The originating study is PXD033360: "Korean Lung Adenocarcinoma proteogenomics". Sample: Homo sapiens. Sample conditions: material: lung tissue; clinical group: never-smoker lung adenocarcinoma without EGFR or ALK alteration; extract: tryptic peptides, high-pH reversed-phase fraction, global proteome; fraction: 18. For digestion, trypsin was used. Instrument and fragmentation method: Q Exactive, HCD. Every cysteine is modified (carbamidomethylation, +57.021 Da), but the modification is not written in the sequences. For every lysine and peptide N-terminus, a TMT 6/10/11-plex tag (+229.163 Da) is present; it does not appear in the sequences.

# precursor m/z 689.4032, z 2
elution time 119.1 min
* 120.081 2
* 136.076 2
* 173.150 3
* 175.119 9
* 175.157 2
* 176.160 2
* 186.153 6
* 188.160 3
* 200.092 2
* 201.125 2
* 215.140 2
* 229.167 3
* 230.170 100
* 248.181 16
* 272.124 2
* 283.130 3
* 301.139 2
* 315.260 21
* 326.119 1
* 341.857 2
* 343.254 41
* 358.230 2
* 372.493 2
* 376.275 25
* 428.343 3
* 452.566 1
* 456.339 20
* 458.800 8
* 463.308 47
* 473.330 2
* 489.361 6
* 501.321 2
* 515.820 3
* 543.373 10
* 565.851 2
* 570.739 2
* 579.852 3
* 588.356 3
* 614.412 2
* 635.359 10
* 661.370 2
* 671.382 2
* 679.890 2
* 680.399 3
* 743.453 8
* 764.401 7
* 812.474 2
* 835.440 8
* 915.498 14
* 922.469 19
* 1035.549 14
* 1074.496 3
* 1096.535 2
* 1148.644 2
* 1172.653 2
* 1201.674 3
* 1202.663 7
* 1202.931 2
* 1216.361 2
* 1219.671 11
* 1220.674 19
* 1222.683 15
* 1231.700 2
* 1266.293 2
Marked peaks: y1 = 376.28, y2 = 463.31, y4 = 635.36, y5 = 764.40, y6 = 835.44, y7 = 922.47, y8 = 1035.55, b1 = 343.25, b2 = 456.34, b3 = 543.37, b4 = 614.41, b5 = 743.45, b7 = 915.50, a1 = 315.26, a2 = 428.34, prec-H2O++ = 680.40, internal-IS = 201.13, cleaved tag = 230.17
Suggested sequence: IISAEGDSK
Estimated confidence: secure, 99%
Modified residues: only the fixed ones
Precursor mass error: +0.1 ppm
Share of listed intensity explained: 67%
Organism: Homo sapiens
Observed mass: 1376.792 Da
Peptide ends: one end was not made by the enzyme
Order taken from the database: G6-D7